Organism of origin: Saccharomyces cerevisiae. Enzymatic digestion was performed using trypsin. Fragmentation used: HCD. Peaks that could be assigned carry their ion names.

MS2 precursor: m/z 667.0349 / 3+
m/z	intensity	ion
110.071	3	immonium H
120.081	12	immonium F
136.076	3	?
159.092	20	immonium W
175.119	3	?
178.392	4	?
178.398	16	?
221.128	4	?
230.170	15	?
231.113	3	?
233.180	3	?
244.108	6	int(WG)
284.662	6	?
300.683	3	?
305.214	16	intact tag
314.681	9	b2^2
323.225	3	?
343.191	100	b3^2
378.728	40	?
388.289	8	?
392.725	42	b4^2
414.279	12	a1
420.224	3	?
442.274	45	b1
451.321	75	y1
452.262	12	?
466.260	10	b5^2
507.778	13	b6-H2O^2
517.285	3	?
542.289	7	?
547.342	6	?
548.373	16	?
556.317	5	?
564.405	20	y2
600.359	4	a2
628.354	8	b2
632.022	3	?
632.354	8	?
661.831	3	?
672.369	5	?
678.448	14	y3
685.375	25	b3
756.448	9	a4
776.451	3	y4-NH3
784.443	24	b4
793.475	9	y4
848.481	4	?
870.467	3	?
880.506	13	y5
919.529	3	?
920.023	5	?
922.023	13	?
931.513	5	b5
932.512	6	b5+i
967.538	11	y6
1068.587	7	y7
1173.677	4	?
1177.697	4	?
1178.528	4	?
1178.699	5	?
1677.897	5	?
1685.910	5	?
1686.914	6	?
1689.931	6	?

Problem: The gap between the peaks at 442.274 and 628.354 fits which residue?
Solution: The spacing of 186.080 matches tryptophan (W), whose residue mass is 186.079.

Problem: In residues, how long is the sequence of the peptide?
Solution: The peptide has 12 residues.

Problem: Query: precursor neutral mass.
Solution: 1998.083 Da, which is the difference m/z − 1.00728 multiplied by 3.

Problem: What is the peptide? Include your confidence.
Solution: [TMTpro]-HWGVFTSSDNLK[TMTpro]
Assignment confidence: high
Alternative assignments: none

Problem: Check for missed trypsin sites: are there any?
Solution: Count: 0.

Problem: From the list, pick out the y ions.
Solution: y1, y2, y3, y4, y5, y6 and y7.

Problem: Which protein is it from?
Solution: Glucan 1,3-beta-glucosidase (BGL2, P15703), residues 294 to 305.

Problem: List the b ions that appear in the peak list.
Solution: b1, b2, b3, b4 and b5.